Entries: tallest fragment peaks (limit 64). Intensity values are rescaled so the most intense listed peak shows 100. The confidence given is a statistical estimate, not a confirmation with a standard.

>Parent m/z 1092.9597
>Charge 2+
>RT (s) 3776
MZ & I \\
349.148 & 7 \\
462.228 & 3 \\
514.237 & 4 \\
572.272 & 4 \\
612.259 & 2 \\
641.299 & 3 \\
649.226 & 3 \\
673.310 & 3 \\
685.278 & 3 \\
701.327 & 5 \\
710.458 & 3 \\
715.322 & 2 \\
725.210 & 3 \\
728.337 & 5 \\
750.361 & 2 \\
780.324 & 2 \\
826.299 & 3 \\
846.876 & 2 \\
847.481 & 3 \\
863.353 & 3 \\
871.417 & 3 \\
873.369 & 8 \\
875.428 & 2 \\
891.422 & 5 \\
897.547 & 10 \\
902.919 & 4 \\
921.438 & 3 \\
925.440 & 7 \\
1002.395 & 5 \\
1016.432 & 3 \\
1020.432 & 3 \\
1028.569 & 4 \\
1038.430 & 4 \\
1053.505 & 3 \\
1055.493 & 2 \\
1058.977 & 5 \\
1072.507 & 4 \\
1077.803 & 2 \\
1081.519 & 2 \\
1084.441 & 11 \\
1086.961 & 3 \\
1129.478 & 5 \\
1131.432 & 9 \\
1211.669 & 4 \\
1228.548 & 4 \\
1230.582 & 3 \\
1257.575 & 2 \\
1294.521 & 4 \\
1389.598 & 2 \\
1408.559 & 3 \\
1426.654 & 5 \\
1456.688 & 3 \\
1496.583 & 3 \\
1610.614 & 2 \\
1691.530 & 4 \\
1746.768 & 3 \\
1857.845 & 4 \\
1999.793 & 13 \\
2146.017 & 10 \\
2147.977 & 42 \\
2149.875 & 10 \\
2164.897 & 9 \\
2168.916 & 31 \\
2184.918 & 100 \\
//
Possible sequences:
1. NAYLNNSNYEEGDEYFDK	0.99
Calculated mass: 2183.8920 Da
Precursor mass error: +5.9 ppm
Bond coverage: 10 of 17
Taxon: Homo sapiens
Precursor neutral mass: 2183.905 Da
Residues whose order the peaks leave open: N1-A2, N5-S7, G12-D13, Y15-K18
Peak annotations: b3 = 349.148 | b4 = 462.228 | y4 = 572.272 | y5 = 701.327 | y7 = 873.369 | y8 = 1002.395 | parent-NH3 2+ = 1084.441 | y9 = 1131.432 | y10 = 1294.521 | y11 = 1408.559 | y16 = 1999.793

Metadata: Taxonomy: Homo sapiens. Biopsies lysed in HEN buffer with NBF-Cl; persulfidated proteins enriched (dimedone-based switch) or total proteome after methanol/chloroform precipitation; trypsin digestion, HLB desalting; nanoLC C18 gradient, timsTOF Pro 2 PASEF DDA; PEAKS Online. The sample: material: esophageal biopsy. Proteins were proteolysed with trypsin. Which instrument? timsTOF Pro 2.